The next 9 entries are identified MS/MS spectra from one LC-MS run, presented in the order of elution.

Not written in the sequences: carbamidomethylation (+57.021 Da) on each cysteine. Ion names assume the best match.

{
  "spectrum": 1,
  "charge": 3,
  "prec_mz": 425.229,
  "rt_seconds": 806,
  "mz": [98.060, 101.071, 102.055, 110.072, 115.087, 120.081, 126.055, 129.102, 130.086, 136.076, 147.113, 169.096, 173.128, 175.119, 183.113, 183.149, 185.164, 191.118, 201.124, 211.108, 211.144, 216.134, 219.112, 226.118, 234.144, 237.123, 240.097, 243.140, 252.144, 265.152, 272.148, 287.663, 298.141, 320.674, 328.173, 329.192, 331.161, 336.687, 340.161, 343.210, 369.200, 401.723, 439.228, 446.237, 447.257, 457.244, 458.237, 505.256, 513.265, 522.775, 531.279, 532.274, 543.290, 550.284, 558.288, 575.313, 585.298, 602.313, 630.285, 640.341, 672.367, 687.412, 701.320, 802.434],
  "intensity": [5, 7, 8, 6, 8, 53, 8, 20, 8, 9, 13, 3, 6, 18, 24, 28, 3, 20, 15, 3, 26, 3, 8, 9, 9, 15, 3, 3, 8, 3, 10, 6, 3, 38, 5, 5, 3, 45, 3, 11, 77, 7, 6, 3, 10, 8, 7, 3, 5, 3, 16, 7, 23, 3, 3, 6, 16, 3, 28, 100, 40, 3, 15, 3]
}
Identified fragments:
| m/z | ion |
|---|---|
| 147.11 | y1 |
| 234.14 | y2 |
| 447.26 | y4 |
| 575.31 | y5 |
| 672.37 | y6 |
| 336.69 | y6^2 |
| 216.13 | b2 |
| 331.16 | b3 |
| 531.28 | b5 |
| 602.31 | b6 |
| 129.10 | y1-H2O |
| 130.09 | y1-NH3 |
| 558.29 | y5-NH3 |
| 328.17 | y6-NH3^2 |
| 513.27 | b5-H2O |
| 340.16 | PQN internal |
| 439.23 | PQNV internal |
| 101.07 | Q immonium |
Likeliest peptide: SKDSLAPQNVSK, 99%
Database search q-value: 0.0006 | Protein: tRNA-binding domain-containing protein (NEZAVI_LOCUS10840, A0A9P0MR43) | Measured neutral mass: 1272.665 Da

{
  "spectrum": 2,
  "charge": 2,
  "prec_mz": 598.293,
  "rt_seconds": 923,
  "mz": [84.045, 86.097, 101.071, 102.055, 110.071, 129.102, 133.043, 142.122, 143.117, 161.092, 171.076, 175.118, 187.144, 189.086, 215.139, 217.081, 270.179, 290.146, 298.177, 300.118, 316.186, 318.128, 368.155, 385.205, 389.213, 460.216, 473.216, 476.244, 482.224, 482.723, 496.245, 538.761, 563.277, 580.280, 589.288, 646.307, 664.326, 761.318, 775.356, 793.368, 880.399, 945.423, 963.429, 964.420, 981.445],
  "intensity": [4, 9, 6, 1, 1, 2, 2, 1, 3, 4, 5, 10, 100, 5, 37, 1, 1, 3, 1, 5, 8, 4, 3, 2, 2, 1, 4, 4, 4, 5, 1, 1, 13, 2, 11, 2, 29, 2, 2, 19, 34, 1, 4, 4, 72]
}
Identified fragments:
| m/z | ion |
|---|---|
| 175.12 | y1 |
| 290.15 | y2 |
| 389.21 | y3 |
| 476.24 | y4 |
| 563.28 | y5 |
| 664.33 | y6 |
| 793.37 | y7 |
| 880.40 | y8 |
| 981.45 | y9 |
| 215.14 | b2 |
| 316.19 | b3 |
| 775.36 | y7-H2O |
| 963.43 | y9-H2O |
| 964.42 | y9-NH3 |
| 482.22 | y9-H2O^2 |
| 538.76 | y10-H2O^2 |
| 298.18 | b3-H2O |
| 385.21 | b4-H2O |
| 187.14 | a2 |
| 589.29 | precursor-H2O^2 |
| 161.09 | TS-CO internal |
| 171.08 | TS-H2O internal |
| 189.09 | TS internal |
| 217.08 | SE internal |
| 300.12 | TSE-H2O internal |
| 318.13 | TSE internal |
| 84.05 | E-H2O immonium |
| 86.10 | L/I immonium |
| 102.06 | E immonium |
| 482.72 | y9-H2O^2 13C |
Likeliest peptide: TLTSETSSVDR, 99%
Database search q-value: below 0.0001 | Protein: TOG domain-containing protein (NEZAVI_LOCUS11281, A0A9P0HI52) | Measured neutral mass: 1194.571 Da

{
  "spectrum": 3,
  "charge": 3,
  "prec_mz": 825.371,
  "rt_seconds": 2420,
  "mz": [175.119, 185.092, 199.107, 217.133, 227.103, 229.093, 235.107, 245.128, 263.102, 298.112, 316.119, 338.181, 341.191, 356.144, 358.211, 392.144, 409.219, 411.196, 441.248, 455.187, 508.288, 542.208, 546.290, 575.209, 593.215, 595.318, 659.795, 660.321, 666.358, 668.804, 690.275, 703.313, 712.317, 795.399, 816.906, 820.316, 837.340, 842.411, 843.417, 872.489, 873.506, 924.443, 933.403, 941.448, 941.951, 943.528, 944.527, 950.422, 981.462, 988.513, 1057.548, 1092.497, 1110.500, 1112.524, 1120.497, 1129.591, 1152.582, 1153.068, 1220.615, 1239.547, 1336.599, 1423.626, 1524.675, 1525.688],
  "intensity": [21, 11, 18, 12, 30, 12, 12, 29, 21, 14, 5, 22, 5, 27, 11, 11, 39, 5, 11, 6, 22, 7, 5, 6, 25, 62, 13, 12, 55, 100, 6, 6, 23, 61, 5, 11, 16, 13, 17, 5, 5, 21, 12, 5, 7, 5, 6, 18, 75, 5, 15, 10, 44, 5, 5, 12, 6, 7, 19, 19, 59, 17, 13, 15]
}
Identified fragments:
| m/z | ion |
|---|---|
| 175.12 | y1 |
| 338.18 | y2 |
| 409.22 | y3 |
| 508.29 | y4 |
| 595.32 | y5 |
| 666.36 | y6 |
| 795.40 | y7 |
| 924.44 | y8 |
| 981.46 | y9 |
| 1110.50 | y10 |
| 1239.55 | y11 |
| 1336.60 | y12 |
| 668.80 | y12^2 |
| 1423.63 | y13 |
| 712.32 | y13^2 |
| 1524.68 | y14 |
| 941.45 | y17^2 |
| 263.10 | b2 |
| 392.14 | b3 |
| 593.22 | b5 |
| 690.28 | b6 |
| 837.34 | b7 |
| 950.42 | b8 |
| 1092.50 | y10-H2O |
| 659.80 | y12-H2O^2 |
| 703.31 | y13-H2O^2 |
| 575.21 | b5-H2O |
| 820.32 | b7-NH3 |
| 933.40 | b8-NH3 |
| 1120.50 | b10-H2O |
| 235.11 | a2 |
| 185.09 | SP internal |
| 199.11 | PE-CO internal |
| 217.13 | PF-CO internal |
| 227.10 | PE internal |
| 245.13 | PF internal |
| 356.14 | PEE internal |
| 358.21 | PFI internal |
| 542.21 | PEEGE internal |
| 546.29 | PFITS internal |
| 941.95 | y17^2 13C |
| 1525.69 | y14 13C |
Likeliest peptide: FDESNPFITSPEEGEEASVAYR, 99%
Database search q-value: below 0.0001 | Protein: Eukaryotic translation initiation factor 3 subunit D (NEZAVI_LOCUS565, A0A9P0E2V2) | Measured neutral mass: 2473.091 Da

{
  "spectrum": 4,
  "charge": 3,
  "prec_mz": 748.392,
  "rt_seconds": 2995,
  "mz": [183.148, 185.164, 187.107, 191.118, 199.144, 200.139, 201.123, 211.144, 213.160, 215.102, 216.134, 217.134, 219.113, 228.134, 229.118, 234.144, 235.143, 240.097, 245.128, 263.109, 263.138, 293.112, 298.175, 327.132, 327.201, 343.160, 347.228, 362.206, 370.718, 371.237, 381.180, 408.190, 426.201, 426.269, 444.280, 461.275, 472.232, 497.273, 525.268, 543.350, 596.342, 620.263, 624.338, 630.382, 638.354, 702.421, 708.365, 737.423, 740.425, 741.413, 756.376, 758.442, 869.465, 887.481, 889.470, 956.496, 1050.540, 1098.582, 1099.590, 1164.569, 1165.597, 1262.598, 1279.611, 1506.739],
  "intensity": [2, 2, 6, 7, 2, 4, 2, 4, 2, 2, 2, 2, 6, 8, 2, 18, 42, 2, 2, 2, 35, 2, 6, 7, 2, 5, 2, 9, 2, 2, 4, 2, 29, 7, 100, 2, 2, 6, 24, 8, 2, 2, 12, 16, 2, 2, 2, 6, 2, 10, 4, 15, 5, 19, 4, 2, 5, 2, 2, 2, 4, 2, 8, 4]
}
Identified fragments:
| m/z | ion |
|---|---|
| 234.14 | y2 |
| 347.23 | y3 |
| 444.28 | y4 |
| 543.35 | y5 |
| 630.38 | y6 |
| 758.44 | y7 |
| 887.48 | y8 |
| 1050.54 | y9 |
| 1279.61 | y11 |
| 1506.74 | y13 |
| 263.14 | b2 |
| 426.20 | b3 |
| 525.27 | b4 |
| 624.34 | b5 |
| 737.42 | b6 |
| 216.13 | y2-H2O |
| 426.27 | y4-H2O |
| 740.43 | y7-H2O |
| 741.41 | y7-NH3 |
| 370.72 | y7-H2O^2 |
| 869.47 | y8-H2O |
| 1262.60 | y11-NH3 |
| 245.13 | b2-H2O |
| 408.19 | b3-H2O |
| 235.14 | a2 |
| 497.27 | a4 |
| 596.34 | a5 |
| 183.15 | PL-CO internal |
| 185.16 | VI-CO internal |
| 187.11 | SV internal |
| 199.14 | VV internal |
| 200.14 | IN-CO internal |
| 201.12 | LS internal |
| 211.14 | PL internal |
| 213.16 | VI internal |
| 228.13 | IN internal |
| 229.12 | LD internal |
| 293.11 | YE internal |
| 298.18 | PLS internal |
| 327.13 | YY internal |
| 327.20 | VIN internal |
| 343.16 | NLD internal |
| 362.21 | YVV internal |
Likeliest peptide: VYYVVINLDNYEQSVPLSK, 99%
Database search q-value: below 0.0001 | Protein: alpha-glucosidase (NEZAVI_LOCUS11507, A0A9P0MRX4) | Measured neutral mass: 2242.154 Da

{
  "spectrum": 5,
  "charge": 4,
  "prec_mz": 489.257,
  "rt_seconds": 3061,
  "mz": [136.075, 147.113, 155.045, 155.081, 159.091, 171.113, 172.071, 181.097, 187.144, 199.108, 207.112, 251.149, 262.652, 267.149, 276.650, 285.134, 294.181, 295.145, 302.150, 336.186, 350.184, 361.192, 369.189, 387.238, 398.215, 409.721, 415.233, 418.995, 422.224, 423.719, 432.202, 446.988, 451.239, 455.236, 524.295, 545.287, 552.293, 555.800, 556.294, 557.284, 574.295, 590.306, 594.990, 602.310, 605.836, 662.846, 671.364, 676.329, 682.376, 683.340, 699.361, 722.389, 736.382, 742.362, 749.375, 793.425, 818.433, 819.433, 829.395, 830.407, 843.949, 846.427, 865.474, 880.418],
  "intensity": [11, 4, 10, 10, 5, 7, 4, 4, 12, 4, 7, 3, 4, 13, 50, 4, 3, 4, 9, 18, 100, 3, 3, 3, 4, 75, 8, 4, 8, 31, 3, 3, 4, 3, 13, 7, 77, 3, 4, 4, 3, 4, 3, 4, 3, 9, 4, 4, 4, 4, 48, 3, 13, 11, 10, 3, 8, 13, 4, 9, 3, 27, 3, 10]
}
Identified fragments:
| m/z | ion |
|---|---|
| 147.11 | y1 |
| 422.22 | y4 |
| 682.38 | y6 |
| 819.43 | y7 |
| 555.80 | y9^2 |
| 662.85 | y11^2 |
| 736.38 | y12^2 |
| 594.99 | y15^3 |
| 172.07 | b2 |
| 574.30 | b15^3 |
| 159.09 | y3-H2O^2 |
| 155.05 | b2-NH3 |
| 136.08 | Y immonium |
Likeliest peptide: GNPTIFDVYKHFLSTSK, 90%
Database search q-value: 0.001 | Protein: Uncharacterized protein (NEZAVI_LOCUS11107, A0A9P0HGU5) | Measured neutral mass: 1952.999 Da

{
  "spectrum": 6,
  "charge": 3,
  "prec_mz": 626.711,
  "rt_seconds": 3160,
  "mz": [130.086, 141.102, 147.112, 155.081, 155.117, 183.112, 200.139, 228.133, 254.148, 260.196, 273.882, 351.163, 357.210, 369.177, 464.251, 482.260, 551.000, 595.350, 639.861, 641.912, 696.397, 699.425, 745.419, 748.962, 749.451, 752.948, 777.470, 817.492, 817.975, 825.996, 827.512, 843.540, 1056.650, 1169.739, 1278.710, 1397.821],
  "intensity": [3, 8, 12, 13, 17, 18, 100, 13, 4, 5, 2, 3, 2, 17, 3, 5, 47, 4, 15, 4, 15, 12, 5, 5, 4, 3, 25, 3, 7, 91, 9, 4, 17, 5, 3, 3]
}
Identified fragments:
| m/z | ion |
|---|---|
| 147.11 | y1 |
| 260.20 | y2 |
| 843.54 | y7 |
| 1056.65 | y9 |
| 1169.74 | y10 |
| 641.91 | y11^2 |
| 699.43 | y12^2 |
| 748.96 | y13^2 |
| 777.47 | y14^2 |
| 826.00 | y15^2 |
| 551.00 | y15^3 |
| 228.13 | b2 |
| 1278.71 | b12 |
| 639.86 | b12^2 |
| 696.40 | b13^2 |
| 130.09 | y1-NH3 |
| 464.25 | b5-NH3 |
| 200.14 | a2 |
| 155.08 | PG internal |
| 254.15 | PGV internal |
| 369.18 | PGVD internal |
| 482.26 | PGVDL internal |
Likeliest peptide: NIPGVDLINVSRLNLLK, 99%
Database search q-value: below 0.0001 | Protein: Large ribosomal subunit protein uL4 C-terminal domain-containing protein (NEZAVI_LOCUS934, A0A9P0E3P1) | Measured neutral mass: 1877.111 Da

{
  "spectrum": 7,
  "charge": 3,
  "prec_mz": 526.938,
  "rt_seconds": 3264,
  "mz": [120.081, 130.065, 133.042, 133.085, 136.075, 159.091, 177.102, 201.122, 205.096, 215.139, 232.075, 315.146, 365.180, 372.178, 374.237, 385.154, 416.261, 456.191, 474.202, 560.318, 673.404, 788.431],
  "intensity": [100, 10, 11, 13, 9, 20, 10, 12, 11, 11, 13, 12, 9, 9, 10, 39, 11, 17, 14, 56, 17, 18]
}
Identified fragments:
| m/z | ion |
|---|---|
| 374.24 | y3 |
| 560.32 | y4 |
| 673.40 | y5 |
| 788.43 | y6 |
| 474.20 | b4 |
| 385.15 | b3-H2O |
| 456.19 | b4-H2O |
| 215.14 | a2 |
| 177.10 | GF-CO internal |
| 205.10 | GF internal |
| 232.08 | CA internal |
| 315.15 | WQ internal |
| 120.08 | F immonium |
| 133.04 | C(cam) immonium |
| 159.09 | W immonium |
Likeliest peptide: ELCAIGFDLWQVK, 90%
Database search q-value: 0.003 | Protein: Calreticulin (NEZAVI_LOCUS5343, A0A9P0E6S3) | Measured neutral mass: 1577.792 Da

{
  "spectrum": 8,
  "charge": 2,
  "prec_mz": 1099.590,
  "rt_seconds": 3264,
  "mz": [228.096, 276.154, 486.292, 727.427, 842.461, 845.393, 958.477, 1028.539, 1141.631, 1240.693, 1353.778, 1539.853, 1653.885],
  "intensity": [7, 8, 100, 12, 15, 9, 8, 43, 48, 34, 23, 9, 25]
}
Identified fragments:
| m/z | ion |
|---|---|
| 276.15 | y2 |
| 486.29 | y4 |
| 727.43 | y6 |
| 842.46 | y7 |
| 1028.54 | y8 |
| 1141.63 | y9 |
| 1240.69 | y10 |
| 1353.78 | y11 |
| 1653.89 | y14 |
| 845.39 | b9 |
| 958.48 | b10 |
Likeliest peptide: LSTSGVDGQLVIWDLQPLEK, 90%
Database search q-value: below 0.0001 | Protein: Actin-related protein 2/3 complex subunit (NEZAVI_LOCUS11128, A0A9P0MRS9) | Measured neutral mass: 2197.165 Da

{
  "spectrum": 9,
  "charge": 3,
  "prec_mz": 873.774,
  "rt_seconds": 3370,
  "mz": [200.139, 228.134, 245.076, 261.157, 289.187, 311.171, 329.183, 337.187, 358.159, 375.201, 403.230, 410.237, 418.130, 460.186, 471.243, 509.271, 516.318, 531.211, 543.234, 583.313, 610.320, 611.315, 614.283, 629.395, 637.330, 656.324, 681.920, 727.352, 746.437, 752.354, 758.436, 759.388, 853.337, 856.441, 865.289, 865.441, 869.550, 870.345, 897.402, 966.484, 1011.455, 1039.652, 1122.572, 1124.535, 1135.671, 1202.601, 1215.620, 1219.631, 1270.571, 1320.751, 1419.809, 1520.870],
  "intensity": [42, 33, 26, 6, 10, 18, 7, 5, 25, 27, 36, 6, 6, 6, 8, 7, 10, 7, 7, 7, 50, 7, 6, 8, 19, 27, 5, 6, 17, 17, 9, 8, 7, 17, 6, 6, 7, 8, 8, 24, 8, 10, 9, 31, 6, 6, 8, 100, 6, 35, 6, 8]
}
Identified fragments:
| m/z | ion |
|---|---|
| 261.16 | y2 |
| 509.27 | y4 |
| 637.33 | y5 |
| 752.35 | y6 |
| 865.44 | y7 |
| 966.48 | y8 |
| 1122.57 | y10 |
| 1219.63 | y11 |
| 610.32 | y11^2 |
| 228.13 | b2 |
| 375.20 | b3 |
| 897.40 | b8 |
| 1011.46 | b9 |
| 1124.54 | b10 |
| 1202.60 | y11-NH3 |
| 1270.57 | b11-NH3 |
| 200.14 | a2 |
Likeliest peptide: NLFYTSNGNIYLPGVTLDQFTNK, 99%
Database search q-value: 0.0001 | Protein: Phosphatidylinositol diacylglycerol-lyase (NEZAVI_LOCUS3203, A0A9P0E645) | Measured neutral mass: 2618.300 Da
Probably co-isolated: NITVGQYLLGQLTLSK [z=2] - b3 329.18, y7 746.44, y10 1135.67, y12 1320.75, y13 1419.81, y14 1520.87

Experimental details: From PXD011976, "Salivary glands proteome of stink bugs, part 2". Taxon: Nezara viridula. Salivary gland proteomes of two phytophagous stink bugs, the invasive brown marmorated stink bug and the native southern green stink bug, were characterised by LC-MS/MS to compare salivary protein functions relevant to plant-insect interactions. This part of the dataset holds the southern green stink bug sample. The protein sample was treated with trypsin for digestion. Instrument of acquisition: Q Exactive Plus.